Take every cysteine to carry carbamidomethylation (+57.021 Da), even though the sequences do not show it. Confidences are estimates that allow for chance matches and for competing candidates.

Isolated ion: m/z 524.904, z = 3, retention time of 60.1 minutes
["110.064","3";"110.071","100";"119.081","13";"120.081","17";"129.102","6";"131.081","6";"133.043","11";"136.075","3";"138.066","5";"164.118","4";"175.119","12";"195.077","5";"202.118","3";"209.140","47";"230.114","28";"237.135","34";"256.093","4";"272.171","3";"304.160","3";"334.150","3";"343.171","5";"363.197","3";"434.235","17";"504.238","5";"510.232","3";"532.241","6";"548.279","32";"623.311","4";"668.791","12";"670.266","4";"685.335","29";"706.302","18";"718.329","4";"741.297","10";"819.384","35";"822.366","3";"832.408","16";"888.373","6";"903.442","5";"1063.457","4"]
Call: HVDSACAFHNASTR
Match probability: 0.99
Modified residues: only the fixed ones | Calculated mass: 1571.6899 Da | Explained intensity: 72% | Backbone bonds with an ion: 10 of 13 | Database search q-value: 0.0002 | Species: Caenorhabditis elegans | Precursor neutral mass: 1571.690 Da
Fragment assignments:
["110.064","3" = b2-H2O++;"110.071","100" = immonium H;"119.081","13" = ?;"120.081","17" = immonium F;"129.102","6" = ?;"131.081","6" = ?;"133.043","11" = immonium C(cam);"136.075","3" = ?;"138.066","5" = ?;"164.118","4" = ?;"175.119","12" = y1+;"195.077","5" = ?;"202.118","3" = ?;"209.140","47" = a2+;"230.114","28" = ?;"237.135","34" = b2+;"256.093","4" = ?;"272.171","3" = ?;"304.160","3" = ?;"334.150","3" = b3-H2O+;"343.171","5" = y6++;"363.197","3" = y3+;"434.235","17" = y4+;"504.238","5" = ?;"510.232","3" = b5+;"532.241","6" = y9++;"548.279","32" = y5+;"623.311","4" = ?;"668.791","12" = y12++;"670.266","4" = b6+;"685.335","29" = y6+;"706.302","18" = ?;"718.329","4" = y13++;"741.297","10" = b7+;"819.384","35" = ?;"822.366","3" = ?;"832.408","16" = y7+;"888.373","6" = b8+;"903.442","5" = y8+;"1063.457","4" = y9+]

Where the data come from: The biological material was derived from Caenorhabditis elegans. Recorded for this sample: material: whole animals, neuronal proteins labelled by TurboID; genotype: pkc-1(nj3) loss of function; pan-neuronal TurboID; time: young adult; extract: streptavidin-enriched proteins, total peptides. Protease used: trypsin. How were the spectra acquired? On Q Exactive HF, using HCD.